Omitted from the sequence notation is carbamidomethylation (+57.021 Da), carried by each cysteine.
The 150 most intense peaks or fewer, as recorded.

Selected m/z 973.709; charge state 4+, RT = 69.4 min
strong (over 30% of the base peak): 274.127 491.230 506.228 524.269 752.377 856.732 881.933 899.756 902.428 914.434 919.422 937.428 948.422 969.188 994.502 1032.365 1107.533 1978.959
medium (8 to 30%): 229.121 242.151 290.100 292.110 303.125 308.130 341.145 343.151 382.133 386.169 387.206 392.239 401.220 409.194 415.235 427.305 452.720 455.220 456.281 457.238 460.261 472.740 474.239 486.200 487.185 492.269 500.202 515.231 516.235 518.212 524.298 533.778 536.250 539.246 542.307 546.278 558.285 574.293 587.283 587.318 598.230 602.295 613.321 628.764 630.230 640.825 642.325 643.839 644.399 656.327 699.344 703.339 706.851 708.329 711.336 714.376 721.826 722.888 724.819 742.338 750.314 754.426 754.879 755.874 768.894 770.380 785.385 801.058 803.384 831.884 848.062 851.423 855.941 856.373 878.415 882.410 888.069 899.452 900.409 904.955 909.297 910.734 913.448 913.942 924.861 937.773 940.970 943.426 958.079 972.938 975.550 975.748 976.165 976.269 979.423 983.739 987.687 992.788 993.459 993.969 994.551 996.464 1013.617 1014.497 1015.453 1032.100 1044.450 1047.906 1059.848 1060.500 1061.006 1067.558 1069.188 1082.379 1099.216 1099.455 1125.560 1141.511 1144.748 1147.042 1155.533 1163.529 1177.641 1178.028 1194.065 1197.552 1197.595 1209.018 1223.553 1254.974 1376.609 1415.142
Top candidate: MAAISQSNVNLVGSHCGVSIGEDGPSQMALEDLAMFR 90%
Modifications: only the fixed ones
Formula: C162H263N47O56S4
Precursor neutral mass: 3890.807 Da
Stretches of unproven order: M1-A3, S7-N8, N10-V18, S19-G24, P25-A29, L30-E31, D32-L33, A34-R37
Peak assignments: b3 = 274.127; y4 = 524.269; y6 = 752.377; y8 = 994.502; p-H2O++++ = 969.188; b19-NH3++ = 948.422; b9 = 902.428; b4 = 387.206; b8 = 803.384; b18++ = 913.448; y15-H2O++ = 831.884; b6 = 602.295; b5 = 474.239; int PSQMA = 515.231; b18++ M+1 = 913.942; b23-NH3++ = 1155.533; y13++ = 754.879

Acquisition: Recorded for this sample: extract: PBS wash with protease inhibitors. The enzyme used for digestion was trypsin. MS/MS acquired on timsTOF Pro.